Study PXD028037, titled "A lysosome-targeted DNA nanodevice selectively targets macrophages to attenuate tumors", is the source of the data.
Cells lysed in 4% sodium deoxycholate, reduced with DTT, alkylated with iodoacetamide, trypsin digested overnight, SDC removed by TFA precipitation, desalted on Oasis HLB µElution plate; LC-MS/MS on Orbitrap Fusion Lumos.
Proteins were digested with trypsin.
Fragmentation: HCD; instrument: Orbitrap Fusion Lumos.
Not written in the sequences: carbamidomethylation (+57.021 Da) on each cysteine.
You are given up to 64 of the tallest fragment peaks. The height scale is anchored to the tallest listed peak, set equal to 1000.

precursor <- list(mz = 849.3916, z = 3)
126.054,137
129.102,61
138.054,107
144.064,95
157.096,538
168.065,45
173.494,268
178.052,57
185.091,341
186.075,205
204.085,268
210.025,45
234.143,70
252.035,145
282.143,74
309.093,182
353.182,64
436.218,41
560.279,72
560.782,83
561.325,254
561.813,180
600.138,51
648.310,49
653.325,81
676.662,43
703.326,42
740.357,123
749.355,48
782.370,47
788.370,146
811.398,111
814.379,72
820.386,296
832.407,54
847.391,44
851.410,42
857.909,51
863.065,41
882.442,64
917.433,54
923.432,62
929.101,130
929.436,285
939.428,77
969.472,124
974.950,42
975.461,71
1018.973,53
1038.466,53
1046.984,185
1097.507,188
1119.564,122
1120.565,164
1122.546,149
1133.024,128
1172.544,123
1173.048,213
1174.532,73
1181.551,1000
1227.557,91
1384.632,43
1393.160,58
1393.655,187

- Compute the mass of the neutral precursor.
  2545.153 Da, which is the difference m/z − 1.00728 multiplied by 3.

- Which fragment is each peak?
  y1-H2O (129.10) | a2 (157.10) | b2 (185.09) | y2 (234.14) | b3 (282.14) | b4 (353.18) | b5-H2O (436.22) | y7 (653.33) | y8 (740.36) | y9 (811.40) | b9-H2O (814.38) | y17-H2O 2+ (820.39) | y18 2+ (857.91) | y10 (882.44) | y19 2+ (939.43) | y11 (969.47) | y20 2+ (974.95) | y20 2+ M+1 (975.46) | y22-NH3 2+ (1038.47) | y22 2+ (1046.98) | y23 2+ (1097.51) | y24 2+ (1133.02) | y25-H2O 2+ (1172.54) | y25-NH3 2+ (1173.05) | y25 2+ (1181.55) | y13 (1227.56)

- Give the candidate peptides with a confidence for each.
  SPPATGSAYGSSQKEESAASGGAAYSK
Probability: 99%

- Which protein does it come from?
  Thyroid hormone receptor-associated protein 3 (Thrap3, Q569Z6), residues 320 to 346.

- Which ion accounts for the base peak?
  The peak at m/z 1181.551 comes from y25 2+, that is, the last 25 residues (PATGSAYGSSQKEESAASGGAAYSK), charge 2+.

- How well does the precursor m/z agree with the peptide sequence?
  The error is -1.5 ppm relative to the theoretical m/z of 849.3929.

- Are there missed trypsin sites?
  1 altogether: after K14.